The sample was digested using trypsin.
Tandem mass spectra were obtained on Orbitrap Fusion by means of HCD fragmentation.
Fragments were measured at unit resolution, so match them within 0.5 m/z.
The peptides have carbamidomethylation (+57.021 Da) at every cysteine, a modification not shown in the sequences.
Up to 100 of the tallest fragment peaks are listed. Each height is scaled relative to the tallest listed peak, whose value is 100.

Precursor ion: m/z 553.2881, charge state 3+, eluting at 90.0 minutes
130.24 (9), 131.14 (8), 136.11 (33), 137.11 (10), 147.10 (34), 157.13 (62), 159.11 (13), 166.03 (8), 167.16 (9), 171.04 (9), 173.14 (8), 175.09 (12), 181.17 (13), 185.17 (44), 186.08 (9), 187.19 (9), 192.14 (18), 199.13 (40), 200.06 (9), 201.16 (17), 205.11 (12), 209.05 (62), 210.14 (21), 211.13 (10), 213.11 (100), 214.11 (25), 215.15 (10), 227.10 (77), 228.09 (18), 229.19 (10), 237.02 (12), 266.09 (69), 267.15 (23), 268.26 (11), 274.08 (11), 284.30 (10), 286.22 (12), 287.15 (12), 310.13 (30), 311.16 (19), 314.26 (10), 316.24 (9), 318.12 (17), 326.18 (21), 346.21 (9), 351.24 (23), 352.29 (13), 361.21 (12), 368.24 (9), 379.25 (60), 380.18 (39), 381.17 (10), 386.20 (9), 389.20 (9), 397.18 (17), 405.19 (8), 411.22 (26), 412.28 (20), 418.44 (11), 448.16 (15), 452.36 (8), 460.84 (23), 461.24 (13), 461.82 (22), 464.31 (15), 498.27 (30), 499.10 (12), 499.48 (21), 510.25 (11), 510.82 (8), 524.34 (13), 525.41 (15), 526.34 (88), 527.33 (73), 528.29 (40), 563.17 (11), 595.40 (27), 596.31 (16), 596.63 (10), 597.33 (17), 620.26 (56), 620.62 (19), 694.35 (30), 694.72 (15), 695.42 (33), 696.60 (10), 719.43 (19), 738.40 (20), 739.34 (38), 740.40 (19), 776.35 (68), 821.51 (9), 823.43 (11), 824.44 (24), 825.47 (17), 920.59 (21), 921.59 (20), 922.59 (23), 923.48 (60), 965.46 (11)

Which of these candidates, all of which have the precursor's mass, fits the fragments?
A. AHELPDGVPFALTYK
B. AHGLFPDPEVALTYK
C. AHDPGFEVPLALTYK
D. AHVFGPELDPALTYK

B fits best.

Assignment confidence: 0.99
Fragment ions: [(147.10, "y1"), (310.13, "y2"), (411.22, "y3"), (524.34, "y4"), (595.40, "y5"), (694.35, "y6"), (823.43, "y7"), (920.59, "y8"), (460.84, "y8²⁺"), (209.05, "b2"), (266.09, "b3"), (379.25, "b4"), (526.34, "b5"), (738.40, "b7"), (418.44, "b8²⁺"), (136.11, "Y immonium")]